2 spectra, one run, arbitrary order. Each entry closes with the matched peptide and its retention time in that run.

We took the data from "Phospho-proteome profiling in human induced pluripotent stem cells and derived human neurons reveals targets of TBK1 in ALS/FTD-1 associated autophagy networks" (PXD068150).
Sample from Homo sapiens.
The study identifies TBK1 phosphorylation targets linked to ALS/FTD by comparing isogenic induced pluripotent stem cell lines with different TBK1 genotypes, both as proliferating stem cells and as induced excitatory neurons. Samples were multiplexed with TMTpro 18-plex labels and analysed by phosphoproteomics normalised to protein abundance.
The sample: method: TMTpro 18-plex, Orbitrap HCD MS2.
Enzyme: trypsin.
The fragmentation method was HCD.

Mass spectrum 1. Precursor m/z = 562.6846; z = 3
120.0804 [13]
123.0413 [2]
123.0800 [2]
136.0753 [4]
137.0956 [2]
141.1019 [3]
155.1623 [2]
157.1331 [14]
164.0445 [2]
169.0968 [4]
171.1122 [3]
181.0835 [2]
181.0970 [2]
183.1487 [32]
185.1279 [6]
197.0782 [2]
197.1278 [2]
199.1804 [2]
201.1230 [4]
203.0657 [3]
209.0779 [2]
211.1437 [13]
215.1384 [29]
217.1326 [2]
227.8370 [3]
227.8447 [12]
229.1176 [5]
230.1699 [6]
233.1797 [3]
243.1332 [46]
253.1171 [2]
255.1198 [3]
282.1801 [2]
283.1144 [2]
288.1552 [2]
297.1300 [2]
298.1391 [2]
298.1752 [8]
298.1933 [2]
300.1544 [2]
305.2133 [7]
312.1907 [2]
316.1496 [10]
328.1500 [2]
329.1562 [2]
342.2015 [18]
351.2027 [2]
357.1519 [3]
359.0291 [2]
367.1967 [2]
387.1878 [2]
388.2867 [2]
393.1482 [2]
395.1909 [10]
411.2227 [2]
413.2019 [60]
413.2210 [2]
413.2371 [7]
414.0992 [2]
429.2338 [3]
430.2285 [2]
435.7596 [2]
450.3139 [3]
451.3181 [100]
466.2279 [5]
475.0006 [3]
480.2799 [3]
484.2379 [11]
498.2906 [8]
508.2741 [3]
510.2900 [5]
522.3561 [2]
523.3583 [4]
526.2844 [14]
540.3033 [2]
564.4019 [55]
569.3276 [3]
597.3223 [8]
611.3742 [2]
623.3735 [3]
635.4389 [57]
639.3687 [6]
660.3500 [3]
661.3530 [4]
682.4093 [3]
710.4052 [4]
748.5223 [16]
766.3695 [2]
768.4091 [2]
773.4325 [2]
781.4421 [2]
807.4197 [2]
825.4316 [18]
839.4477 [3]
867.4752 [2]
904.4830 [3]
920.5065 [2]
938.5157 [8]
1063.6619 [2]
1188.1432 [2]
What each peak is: 451.3181 [y1 +K[TMTpro]]; 564.4019 [y2 +I]; 635.4389 [y3 +A]; 748.5223 [y4 +I]; 1063.6619 [y7 +SDI]; 243.1332 [b2 +LE]; 342.2015 [b3 +V]; 413.2371 [b4 +A]; 510.2900 [b5 +P]; 623.3735 [b6 +I]; 710.4052 [b7 +S]; 825.4316 [b8 +D]; 938.5157 [b9 +I]; 807.4197 [b8-H2O]; 920.5065 [b9-H2O]; 215.1384 [a2]; 682.4093 [a7]; 141.1019 [int AP-CO]; 157.1331 [int IA-CO]; 169.0968 [int AP]; 171.1122 [int VA]; 183.1487 [int PI-CO]; 185.1279 [int IA]; 201.1230 [int IS]; 203.0657 [int SD]; 211.1437 [int PI]; 229.1176 [int EV]; 282.1801 [int API]; 298.1391 [int ISD-H2O]; 298.1752 [int PIS]; 300.1544 [int EVA]; 316.1496 [int ISD]; 413.2019 [int PISD]; 429.2338 [int ISDI]; 526.2844 [int PISDI]; 639.3687 [int PISDII]; 305.2133 [whole tag]
Candidate peptides:
  LEVAPISDIIAIK[TMTpro] (99%)
RT (min): 193.3

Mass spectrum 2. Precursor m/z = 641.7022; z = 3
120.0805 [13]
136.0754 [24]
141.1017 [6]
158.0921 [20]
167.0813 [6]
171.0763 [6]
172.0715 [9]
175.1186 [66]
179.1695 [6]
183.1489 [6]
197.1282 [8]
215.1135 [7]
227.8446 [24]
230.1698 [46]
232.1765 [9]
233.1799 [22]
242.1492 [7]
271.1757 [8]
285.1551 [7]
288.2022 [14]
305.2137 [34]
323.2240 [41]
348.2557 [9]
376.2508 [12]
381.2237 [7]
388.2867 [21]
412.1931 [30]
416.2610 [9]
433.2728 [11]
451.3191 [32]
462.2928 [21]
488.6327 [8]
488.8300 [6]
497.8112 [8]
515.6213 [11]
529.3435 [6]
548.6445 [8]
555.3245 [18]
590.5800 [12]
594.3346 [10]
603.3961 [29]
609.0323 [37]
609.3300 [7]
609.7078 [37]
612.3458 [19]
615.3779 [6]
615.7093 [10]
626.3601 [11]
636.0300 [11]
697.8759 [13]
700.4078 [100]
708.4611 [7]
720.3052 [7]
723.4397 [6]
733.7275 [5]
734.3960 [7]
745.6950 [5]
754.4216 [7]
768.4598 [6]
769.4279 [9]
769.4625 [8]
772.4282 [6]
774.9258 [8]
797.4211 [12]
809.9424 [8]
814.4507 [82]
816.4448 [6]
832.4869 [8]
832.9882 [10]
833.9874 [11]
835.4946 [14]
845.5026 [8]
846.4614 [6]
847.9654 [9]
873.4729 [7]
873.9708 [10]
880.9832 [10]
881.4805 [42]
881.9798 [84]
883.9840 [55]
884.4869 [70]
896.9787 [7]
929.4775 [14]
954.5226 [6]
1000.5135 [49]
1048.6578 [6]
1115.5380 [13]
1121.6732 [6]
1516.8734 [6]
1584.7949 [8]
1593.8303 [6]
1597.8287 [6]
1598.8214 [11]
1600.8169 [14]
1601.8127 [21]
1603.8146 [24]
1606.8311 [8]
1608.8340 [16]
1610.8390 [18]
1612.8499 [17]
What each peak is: 175.1186 [y1 +R]; 288.2022 [y2 +L]; 416.2610 [y3 +Q]; 529.3435 [y4 +L]; 700.4078 [y6 +GN]; 814.4507 [y7 +N]; 929.4775 [y8 +N[Deamidated]]; 1000.5135 [y9 +A]; 1115.5380 [y10 +D]; 376.2508 [b1 +[TMTpro]-A]; 462.2928 [b3^2+ +K[TMTpro]D]; 497.8112 [b4^2+ +A]; 555.3245 [b5^2+ +N[Deamidated]]; 612.3458 [b6^2+ +N]; 697.8759 [b8^2+ +GN]; 754.4216 [b9^2+ +L]; 158.0921 [y1-NH3]; 271.1757 [y2-NH3]; 626.3601 [y5-NH3]; 797.4211 [y7-NH3]; 809.9424 [b10-NH3^2+]; 348.2557 [a1]; 636.0300 [precursor-NH3^3+]; 285.1551 [int GNL]; 734.3960 [int K[TMTpro]DAN[Deamidated]]; 305.2137 [whole tag]
Candidate peptides:
  [TMTpro]-AK[TMTpro]DAN[Deamidated]NGNLQLR (99%)
RT (min): 106.0